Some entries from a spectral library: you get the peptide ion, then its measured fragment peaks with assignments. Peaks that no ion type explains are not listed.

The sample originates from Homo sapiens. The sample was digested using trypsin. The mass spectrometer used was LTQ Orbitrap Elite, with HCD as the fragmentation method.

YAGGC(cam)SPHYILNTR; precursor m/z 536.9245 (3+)
• 136.076 — 100.0 Imm-Y
• 207.112 — 33.4 a2
• 687.832 — 22.5 y12++
• 1013.552 — 21.6 y8
• 779.439 — 20.0 y6
• 616.375 — 14.8 y5
• 723.349 — 14.6 y13++
• 507.280 — 13.3 y8++
• 503.293 — 12.8 y4
• 458.754 — 12.5 y7++
• 916.500 — 7.6 y7
• 1100.579 — 6.5 y9
• 175.119 — 6.4 y1
• 133.043 — 5.0 Imm-C(cam)
• 659.323 — 4.8 y11++
• 550.796 — 4.4 y9++
• 390.212 — 4.0 y3
• 275.080 — 4.0 int(GGC(cam))
• 830.319 — 2.6 b8
Assignment confidence: almost certain